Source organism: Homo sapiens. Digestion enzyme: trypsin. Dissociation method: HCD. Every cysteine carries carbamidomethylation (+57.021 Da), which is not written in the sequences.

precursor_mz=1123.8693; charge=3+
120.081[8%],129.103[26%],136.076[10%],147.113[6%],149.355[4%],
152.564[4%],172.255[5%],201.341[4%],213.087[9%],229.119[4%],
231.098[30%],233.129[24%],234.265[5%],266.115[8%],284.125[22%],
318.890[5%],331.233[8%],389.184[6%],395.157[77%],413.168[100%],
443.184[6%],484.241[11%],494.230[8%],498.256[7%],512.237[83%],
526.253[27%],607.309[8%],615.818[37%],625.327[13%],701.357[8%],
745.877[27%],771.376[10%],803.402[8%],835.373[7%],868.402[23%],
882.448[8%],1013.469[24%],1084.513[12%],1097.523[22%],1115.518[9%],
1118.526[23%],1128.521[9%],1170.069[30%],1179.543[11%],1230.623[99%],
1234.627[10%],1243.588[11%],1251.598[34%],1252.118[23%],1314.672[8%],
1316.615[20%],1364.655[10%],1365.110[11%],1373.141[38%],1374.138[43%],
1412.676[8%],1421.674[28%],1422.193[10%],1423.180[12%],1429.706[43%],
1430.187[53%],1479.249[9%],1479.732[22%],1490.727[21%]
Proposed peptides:
1) (-17.03)-QATEVLNEYFYSHLSNPYPSEEAKEELAK, 0.90
Elemental formula: C152H221N35O52
Error: +4.0 ppm
Cleavages seen: 10 of 28
Protein's organism: Homo sapiens
Annotated peaks: 413.168 b4, 1230.623 y11, 512.237 b5, 395.157 b4-H2O, 1373.141 y23++, 615.818 y11++, 1251.598 y21++, 231.098 internal-TE, 1170.069 y20++, 745.877 y13++, 129.103 y1-H2O, 1013.469 b9-H2O, 868.402 b8, 284.125 b3, 1490.727 y13, 625.327 b6, 484.241 a5, 136.076 imm(Y), 213.087 internal-TE-H2O, 331.233 y3, 120.081 imm(F), 607.309 b6-H2O, 494.230 b5-H2O, 266.115 b3-H2O, 147.113 y1, 229.119 internal-EV